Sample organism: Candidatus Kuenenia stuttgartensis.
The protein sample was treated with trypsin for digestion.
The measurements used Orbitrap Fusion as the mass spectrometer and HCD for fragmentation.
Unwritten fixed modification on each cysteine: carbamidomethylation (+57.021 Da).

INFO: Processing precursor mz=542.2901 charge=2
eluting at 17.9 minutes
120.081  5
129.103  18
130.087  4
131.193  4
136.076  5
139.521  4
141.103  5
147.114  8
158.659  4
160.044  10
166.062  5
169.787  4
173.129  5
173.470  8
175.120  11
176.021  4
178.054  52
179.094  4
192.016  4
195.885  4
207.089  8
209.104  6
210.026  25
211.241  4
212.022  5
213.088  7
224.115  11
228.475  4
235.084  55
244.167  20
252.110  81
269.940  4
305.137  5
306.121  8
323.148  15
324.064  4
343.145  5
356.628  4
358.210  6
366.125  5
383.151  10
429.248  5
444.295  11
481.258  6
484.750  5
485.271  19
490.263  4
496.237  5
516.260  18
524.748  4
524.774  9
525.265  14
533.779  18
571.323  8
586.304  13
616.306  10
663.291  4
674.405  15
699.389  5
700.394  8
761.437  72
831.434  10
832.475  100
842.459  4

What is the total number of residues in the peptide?
It contains 10 residues.

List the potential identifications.
NHASMVGIVR
Match confidence: confident
Could also be: nothing close

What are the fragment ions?
832.475 is y8, 252.110 is b2, 761.437 is y7, 235.084 is b2-NH3, 485.271 is y9++, 533.779 is parent-NH3++, 323.148 is b3, 674.405 is y6, 444.295 is y4, 175.120 is y1, 224.115 is a2, 306.121 is b3-NH3, 209.104 is internal HA, 305.137 is b3-H2O
Likely interfering peptide: NHMLPMNPK, charge 2, m/z 541.27; its peaks: 147.114 is y1, 244.167 is y2, 358.210 is y3, 383.151 is b3, 496.237 is b4, 586.304 is y5, 699.389 is y6